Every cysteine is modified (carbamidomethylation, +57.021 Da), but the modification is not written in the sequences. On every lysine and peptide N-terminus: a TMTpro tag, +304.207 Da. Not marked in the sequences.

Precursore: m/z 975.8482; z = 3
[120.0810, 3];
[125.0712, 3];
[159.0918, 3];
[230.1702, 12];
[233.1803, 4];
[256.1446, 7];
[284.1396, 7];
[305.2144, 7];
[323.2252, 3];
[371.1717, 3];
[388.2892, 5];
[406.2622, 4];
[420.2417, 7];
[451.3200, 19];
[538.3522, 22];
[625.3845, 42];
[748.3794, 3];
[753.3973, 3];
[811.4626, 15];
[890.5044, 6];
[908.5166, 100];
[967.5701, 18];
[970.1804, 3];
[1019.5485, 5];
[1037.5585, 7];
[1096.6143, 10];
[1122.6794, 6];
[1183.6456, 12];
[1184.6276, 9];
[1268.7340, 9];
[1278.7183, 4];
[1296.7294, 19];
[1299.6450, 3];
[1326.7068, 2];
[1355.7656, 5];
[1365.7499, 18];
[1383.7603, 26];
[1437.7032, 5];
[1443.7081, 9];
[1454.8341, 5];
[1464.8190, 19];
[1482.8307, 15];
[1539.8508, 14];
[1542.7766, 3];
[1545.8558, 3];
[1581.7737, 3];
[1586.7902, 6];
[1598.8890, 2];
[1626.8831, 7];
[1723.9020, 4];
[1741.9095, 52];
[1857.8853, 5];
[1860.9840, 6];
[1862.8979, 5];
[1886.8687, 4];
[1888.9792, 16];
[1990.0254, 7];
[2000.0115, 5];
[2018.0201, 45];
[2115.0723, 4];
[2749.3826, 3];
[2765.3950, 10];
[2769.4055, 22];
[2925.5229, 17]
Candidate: DKDESLSVGSDFEPWSSK
Estimated confidence: 0.99
PTMs: only the fixed ones | Calculated mass: 2924.5225 Da | Bonds covered: 16 of 17 | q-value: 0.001 | Protein match: VPS35 endosomal protein-sorting factor-like (LOC103060404, A0A9F2WD35) | Location: 115-132 | Precursor neutral mass: 2924.523 Da
Assigned peaks:
[120.0810, 3] "imm. F";
[125.0712, 3] "none";
[159.0918, 3] "imm. W";
[230.1702, 12] "none";
[233.1803, 4] "none";
[256.1446, 7] "internal PW-CO";
[284.1396, 7] "internal PW";
[305.2144, 7] "tag ion";
[323.2252, 3] "none";
[371.1717, 3] "internal PWS";
[388.2892, 5] "none";
[406.2622, 4] "none";
[420.2417, 7] "b1";
[451.3200, 19] "y1";
[538.3522, 22] "y2";
[625.3845, 42] "y3";
[748.3794, 3] "none";
[753.3973, 3] "none";
[811.4626, 15] "y4";
[890.5044, 6] "y5-H2O";
[908.5166, 100] "y5";
[967.5701, 18] "b3";
[970.1804, 3] "precursor-NH3^3";
[1019.5485, 5] "y6-H2O";
[1037.5585, 7] "y6";
[1096.6143, 10] "b4";
[1122.6794, 6] "none";
[1183.6456, 12] "b5";
[1184.6276, 9] "y7";
[1268.7340, 9] "a6";
[1278.7183, 4] "b6-H2O";
[1296.7294, 19] "b6";
[1299.6450, 3] "y8";
[1326.7068, 2] "none";
[1355.7656, 5] "a7";
[1365.7499, 18] "b7-H2O";
[1383.7603, 26] "b7";
[1437.7032, 5] "none";
[1443.7081, 9] "y10";
[1454.8341, 5] "a8";
[1464.8190, 19] "b8-H2O";
[1482.8307, 15] "b8";
[1539.8508, 14] "b9";
[1542.7766, 3] "y11";
[1545.8558, 3] "none";
[1581.7737, 3] "none";
[1586.7902, 6] "none";
[1598.8890, 2] "a10";
[1626.8831, 7] "b10";
[1723.9020, 4] "b11-H2O";
[1741.9095, 52] "b11";
[1857.8853, 5] "none";
[1860.9840, 6] "a12";
[1862.8979, 5] "none";
[1886.8687, 4] "none";
[1888.9792, 16] "b12";
[1990.0254, 7] "a13";
[2000.0115, 5] "b13-H2O";
[2018.0201, 45] "b13";
[2115.0723, 4] "b14";
[2749.3826, 3] "none";
[2765.3950, 10] "none";
[2769.4055, 22] "none";
[2925.5229, 17] "precursor"

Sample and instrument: The sample is from Python bivittatus. Proteins were digested with trypsin. Note that the instrument was Q Exactive HF-X. Note that fragments of known charge are reported as if singly charged.